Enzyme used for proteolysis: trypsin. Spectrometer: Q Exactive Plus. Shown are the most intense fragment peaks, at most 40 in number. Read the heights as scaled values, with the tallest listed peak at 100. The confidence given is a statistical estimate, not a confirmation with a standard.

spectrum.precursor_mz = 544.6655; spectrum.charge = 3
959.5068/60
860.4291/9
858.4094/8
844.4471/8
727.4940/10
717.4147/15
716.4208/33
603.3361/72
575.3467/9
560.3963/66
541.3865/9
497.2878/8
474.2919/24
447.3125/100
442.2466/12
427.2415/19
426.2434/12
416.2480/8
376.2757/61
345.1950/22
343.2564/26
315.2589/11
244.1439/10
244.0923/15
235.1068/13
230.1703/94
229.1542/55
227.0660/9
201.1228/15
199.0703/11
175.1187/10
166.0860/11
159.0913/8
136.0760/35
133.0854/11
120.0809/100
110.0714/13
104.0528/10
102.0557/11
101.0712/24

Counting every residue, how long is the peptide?
It contains 10 residues.

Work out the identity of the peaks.
101.0712 = imm. Q, 102.0557 = imm. E, 104.0528 = imm. M, 230.1703 = cleaved tag, 244.0923 = internal QD, 315.2589 = a1, 343.2564 = b1, 376.2757 = y1, 447.3125 = y2, 474.2919 = b2, 560.3963 = y3, 575.3467 = a3, 603.3361 = b3, 716.4208 = b4, 959.5068 = b6

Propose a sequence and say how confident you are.
(tmt)-IMELQDILAK(tmt) (confidence 99%)

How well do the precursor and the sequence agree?
The calculated value is m/z 544.6651, and the resulting error is +0.8 ppm.